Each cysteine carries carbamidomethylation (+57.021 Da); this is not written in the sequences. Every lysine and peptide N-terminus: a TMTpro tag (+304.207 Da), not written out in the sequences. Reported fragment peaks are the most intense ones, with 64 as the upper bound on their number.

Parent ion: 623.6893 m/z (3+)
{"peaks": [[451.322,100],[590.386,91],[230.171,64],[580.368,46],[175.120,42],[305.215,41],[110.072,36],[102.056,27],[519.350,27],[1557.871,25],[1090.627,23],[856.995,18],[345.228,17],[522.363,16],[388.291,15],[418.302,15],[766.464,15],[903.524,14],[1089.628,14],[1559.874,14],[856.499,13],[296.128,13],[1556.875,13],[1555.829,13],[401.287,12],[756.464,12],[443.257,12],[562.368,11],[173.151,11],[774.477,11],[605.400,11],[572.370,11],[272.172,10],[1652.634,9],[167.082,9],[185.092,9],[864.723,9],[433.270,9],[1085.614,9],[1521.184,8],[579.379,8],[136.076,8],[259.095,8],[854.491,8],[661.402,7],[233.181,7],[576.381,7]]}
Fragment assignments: {"102.06": "E immonium", "305.22": "intact tag", "418.30": "b1", "451.32": "y1", "519.35": "b2", "572.37": "b3-H2O", "580.37": "y2", "590.39": "b3", "756.46": "b5-H2O", "766.46": "y4", "774.48": "b5", "903.52": "b6"}
Peptide call: LTAPSEEASVEK, probability 0.99
Chemical formula: C69[13C]14H139N15[15N]4O28
Precursor error: +3.9 ppm
Share of listed intensity explained: 44%
Bonds covered: 8 of 11
Precursor neutral mass: 1868.046 Da

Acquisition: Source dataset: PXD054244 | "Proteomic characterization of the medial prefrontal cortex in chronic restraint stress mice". The biological material was derived from Mus musculus. The sample: material: medial prefrontal cortex. The digesting enzyme was trypsin. Spectra were acquired on Orbitrap Fusion Lumos.